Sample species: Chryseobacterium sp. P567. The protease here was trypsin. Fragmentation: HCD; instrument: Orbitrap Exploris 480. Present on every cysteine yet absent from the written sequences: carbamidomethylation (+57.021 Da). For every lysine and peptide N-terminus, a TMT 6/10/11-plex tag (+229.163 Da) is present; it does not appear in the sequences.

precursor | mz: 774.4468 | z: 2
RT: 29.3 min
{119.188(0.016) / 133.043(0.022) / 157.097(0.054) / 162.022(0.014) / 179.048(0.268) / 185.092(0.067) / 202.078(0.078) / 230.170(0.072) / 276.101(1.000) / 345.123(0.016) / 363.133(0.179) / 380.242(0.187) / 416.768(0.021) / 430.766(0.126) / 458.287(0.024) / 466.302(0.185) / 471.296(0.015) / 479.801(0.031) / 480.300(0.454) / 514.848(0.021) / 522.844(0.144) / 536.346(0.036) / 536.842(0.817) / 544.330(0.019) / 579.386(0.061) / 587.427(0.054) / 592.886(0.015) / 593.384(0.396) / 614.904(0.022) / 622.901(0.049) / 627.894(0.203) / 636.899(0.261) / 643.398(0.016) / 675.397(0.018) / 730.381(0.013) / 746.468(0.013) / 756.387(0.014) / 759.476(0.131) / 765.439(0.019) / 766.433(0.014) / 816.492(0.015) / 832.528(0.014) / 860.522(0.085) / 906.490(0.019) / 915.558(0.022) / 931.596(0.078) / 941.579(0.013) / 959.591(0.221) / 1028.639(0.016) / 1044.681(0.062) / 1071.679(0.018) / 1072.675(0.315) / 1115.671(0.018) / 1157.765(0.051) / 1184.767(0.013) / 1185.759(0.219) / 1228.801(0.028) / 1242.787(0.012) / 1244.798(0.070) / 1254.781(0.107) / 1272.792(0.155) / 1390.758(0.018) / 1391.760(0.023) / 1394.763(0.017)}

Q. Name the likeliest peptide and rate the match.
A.
  KGDTVLLSPC (secure)

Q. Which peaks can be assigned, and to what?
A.
mz,ion
133.043,imm C(cam)
157.097,int. SP-CO
179.048,y1+
185.092,int. SP
230.170,intact tag
276.101,y2+
345.123,y3-H2O+
363.133,y3+
471.296,b5-H2O++
480.300,b5++
536.842,b6++
587.427,b1+
593.384,b7++
627.894,b8-H2O++
636.899,b8++
759.476,b3+
765.439,precursor-H2O++
832.528,a4+
860.522,b4+
931.596,a5+
941.579,b5-H2O+
959.591,b5+
1044.681,a6+
1072.675,b6+
1157.765,a7+
1185.759,b7+
1244.798,a8+
1254.781,b8-H2O+
1272.792,b8+